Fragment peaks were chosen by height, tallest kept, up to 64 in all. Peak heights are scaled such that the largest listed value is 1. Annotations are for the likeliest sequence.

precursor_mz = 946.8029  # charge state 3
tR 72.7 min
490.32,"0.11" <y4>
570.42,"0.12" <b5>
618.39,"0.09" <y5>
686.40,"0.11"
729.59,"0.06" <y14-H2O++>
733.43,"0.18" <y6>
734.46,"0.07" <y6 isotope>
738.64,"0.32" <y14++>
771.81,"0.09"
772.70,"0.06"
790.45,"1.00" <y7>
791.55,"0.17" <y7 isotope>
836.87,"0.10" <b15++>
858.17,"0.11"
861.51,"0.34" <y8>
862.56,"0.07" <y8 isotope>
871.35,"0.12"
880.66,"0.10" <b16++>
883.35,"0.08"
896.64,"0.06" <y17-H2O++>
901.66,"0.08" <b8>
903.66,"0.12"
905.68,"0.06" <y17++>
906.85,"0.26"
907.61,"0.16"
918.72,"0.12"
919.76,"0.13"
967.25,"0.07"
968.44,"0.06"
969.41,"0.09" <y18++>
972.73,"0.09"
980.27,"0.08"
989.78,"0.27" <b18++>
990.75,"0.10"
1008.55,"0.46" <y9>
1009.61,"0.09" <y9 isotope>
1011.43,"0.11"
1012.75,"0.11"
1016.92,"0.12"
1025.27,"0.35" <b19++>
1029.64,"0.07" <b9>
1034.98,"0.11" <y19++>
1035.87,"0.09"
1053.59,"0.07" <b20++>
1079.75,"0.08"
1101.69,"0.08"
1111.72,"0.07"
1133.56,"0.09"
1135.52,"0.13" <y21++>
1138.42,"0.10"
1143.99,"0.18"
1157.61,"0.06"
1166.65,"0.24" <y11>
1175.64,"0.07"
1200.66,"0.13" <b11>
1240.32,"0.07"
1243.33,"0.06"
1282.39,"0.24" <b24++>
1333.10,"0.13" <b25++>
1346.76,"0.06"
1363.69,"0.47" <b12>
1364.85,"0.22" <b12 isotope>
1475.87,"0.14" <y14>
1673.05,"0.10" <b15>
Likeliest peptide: QTIQVSLMQNGYPVISAFAGDQDVTR
P(correct): 99%
Could also be: none in contention
Modifications: none; Formula: C123H196N34O41S; Calculated mass: 2837.4018 Da; Precursor error: -5.3 ppm; Explained intensity: 67%; Bonds covered: 16 of 25; Residues whose order the peaks leave open: Q1-V5, S6-L7, N10-G11, P13-I15, D23-V24

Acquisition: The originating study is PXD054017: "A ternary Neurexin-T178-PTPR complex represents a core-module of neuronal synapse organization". Species listed for the study: Mus musculus and Rattus norvegicus. The sample: material: brain membrane fraction; treatment: affinity purification with anti-CBLN4; method: Orbitrap Elite, CID top10. Peptides were produced with trypsin as the protease. Frag. method: CID. Fragment tolerance: 0.5 m/z.